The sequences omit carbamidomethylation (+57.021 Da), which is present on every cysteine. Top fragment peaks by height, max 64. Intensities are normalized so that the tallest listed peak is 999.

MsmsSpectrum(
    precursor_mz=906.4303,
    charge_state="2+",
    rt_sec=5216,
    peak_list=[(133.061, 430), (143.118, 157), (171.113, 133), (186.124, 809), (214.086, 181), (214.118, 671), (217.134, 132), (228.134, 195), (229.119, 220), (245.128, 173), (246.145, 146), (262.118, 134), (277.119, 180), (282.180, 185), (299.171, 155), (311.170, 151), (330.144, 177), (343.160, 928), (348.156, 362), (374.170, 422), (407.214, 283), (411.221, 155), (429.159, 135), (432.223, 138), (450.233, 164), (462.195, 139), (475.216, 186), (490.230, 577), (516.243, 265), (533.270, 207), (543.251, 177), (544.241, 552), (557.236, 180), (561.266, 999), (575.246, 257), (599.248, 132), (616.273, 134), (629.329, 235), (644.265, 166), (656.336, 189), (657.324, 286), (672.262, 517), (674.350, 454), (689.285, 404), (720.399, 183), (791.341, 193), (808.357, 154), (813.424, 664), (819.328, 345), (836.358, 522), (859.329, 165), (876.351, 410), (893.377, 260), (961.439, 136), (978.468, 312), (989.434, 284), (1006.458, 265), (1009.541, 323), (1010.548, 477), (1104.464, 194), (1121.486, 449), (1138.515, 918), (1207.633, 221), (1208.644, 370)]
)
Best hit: NVEFALPFESNNFGLN (prob. 0.99)
Modifications: none
Theoretical neutral mass: 1810.8526 Da
Precursor error: -3.6 ppm
Bond coverage: 8 of 15
From protein: Uncharacterized protein (PBR_1849, D8DUU6)
Position in protein: 120-135
Neutral mass: 1810.846 Da
Specificity: one end was not made by the enzyme
Assigned peaks:
ion	m/z
y1	133.061
y2	246.145
y4	450.233
y10	1138.515
b2	214.118
b3	343.160
b4	490.230
b5	561.266
b6	674.350
y2-H2O	228.134
y2-NH3	229.119
y4-H2O	432.223
y10-NH3	1121.486
b5-H2O	543.251
b5-NH3	544.241
b6-H2O	656.336
b6-NH3	657.324
a2	186.124
a5	533.270
int(GL-CO)	143.118
int(GL)	171.113
int(PF-CO)	217.134
int(PF)	245.128
int(NF)	262.118
int(EF)	277.119
int(ALP)	282.180
int(EFA-H2O)	330.144
int(EFA)	348.156
int(PFE)	374.170
int(PFESN)	575.246
int(PFESNN)	689.285

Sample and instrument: Taxonomy: Segatella baroniae B14. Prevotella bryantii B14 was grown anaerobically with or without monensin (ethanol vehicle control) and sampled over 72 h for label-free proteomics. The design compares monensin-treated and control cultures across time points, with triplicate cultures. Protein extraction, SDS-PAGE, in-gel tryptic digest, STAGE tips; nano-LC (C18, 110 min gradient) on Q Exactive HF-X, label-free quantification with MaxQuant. Sample conditions: strain: B14; material: cells; medium: M2-B. The enzyme used for digestion was trypsin. The fragmentation method was HCD.